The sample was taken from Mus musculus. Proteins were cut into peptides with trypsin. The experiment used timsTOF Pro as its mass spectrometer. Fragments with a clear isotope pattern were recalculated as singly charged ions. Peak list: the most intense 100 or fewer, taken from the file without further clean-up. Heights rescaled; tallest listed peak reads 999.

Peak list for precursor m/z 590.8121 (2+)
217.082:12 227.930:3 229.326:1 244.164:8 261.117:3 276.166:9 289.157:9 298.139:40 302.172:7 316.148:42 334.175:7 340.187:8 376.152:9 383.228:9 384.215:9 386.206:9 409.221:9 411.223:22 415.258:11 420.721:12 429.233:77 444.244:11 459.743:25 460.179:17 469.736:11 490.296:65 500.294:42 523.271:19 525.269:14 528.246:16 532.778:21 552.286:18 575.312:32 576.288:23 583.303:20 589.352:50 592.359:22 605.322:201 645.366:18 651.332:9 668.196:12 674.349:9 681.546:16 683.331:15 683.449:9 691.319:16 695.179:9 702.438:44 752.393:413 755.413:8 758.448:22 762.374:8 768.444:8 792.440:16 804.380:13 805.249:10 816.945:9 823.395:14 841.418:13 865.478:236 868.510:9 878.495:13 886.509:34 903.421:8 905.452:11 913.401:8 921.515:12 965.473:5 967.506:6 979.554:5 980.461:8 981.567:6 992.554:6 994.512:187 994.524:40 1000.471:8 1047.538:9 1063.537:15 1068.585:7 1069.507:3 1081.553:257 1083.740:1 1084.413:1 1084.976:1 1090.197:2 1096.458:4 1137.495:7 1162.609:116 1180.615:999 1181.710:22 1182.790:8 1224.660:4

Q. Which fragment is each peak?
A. 276.17 (y2 +TR), 490.30 (y3 +K[+86.0368]), 605.32 (y4 +D), 752.39 (y5 +F), 865.48 (y6 +L), 994.52 (y7 +E), 1081.55 (y8 +S), 316.15 (b3 +VSE), 429.23 (b4 +L), 691.32 (b6 +FD), 905.45 (b7 +K[+86.0368]), 1063.54 (y8-H2O), 298.14 (b3-H2O), 411.22 (b4-H2O), 1180.62 (p), 217.08 (internal SE)

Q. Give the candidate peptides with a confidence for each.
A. VSELFDK[+86.0368]TR
Certainty: strong, 90%